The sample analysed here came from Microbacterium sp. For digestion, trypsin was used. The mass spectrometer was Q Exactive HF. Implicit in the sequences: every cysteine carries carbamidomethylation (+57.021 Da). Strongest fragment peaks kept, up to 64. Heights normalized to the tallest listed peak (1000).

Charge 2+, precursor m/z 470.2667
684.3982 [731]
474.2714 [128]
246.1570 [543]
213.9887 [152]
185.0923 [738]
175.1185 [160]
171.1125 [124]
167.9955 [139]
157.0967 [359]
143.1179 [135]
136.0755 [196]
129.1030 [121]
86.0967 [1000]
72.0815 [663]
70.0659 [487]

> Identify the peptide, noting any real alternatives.
SPAPIIDAR
Certainty: secure

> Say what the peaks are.
m/z 86.0967: imm(L/I)
m/z 185.0923: b2
m/z 684.3982: y6
m/z 246.1570: y2
m/z 70.0659: imm(P)
m/z 157.0967: a2
m/z 175.1185: y1
m/z 474.2714: y4

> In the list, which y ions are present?
y1, y2, y4 and y6.

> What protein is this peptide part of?
Exodeoxyribonuclease 7 large subunit (xseA, A0A4Y4B819, Microbacterium maritypicum), residues 348 to 356.

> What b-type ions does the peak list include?
b2.